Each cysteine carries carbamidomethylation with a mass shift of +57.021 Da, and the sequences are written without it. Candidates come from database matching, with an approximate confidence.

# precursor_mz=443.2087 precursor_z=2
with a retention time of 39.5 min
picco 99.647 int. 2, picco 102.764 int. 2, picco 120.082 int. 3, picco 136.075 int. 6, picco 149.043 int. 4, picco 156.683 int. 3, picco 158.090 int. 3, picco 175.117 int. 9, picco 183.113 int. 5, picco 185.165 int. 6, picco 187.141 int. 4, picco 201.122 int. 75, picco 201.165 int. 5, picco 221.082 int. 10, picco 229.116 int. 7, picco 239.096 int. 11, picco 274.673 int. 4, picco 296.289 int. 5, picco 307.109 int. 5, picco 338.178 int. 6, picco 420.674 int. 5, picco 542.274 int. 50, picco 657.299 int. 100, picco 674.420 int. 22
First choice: DLDGFYR
Confidence: 85%
Lower-ranked matches: none of these, 15%
Chemical formula: C40H56N10O13
Monoisotopic mass: 884.4028 Da
Mass error: +0.0 ppm
Explained intensity: 74%
Backbone bonds with an ion: 4 of 6
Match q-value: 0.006
Precursor neutral mass: 884.403 Da
Residues whose order the peaks leave open: D1-L2, G4-F5
Peak annotations:
y_1 175.117
y_2 338.178
y_4 542.274
y_5 657.299
b_2 229.116
y_1-NH3 158.090
a_2 201.122
imm F 120.082
imm Y 136.075

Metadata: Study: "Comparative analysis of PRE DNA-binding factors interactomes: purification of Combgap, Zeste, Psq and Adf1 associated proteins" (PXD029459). The analysed material came from Drosophila melanogaster. Recorded for this sample: strain: S2 cells; material: nuclear extract; extract: immunoprecipitation eluate. Enzymatic digestion was performed using trypsin. The instrument used was Orbitrap Fusion Lumos.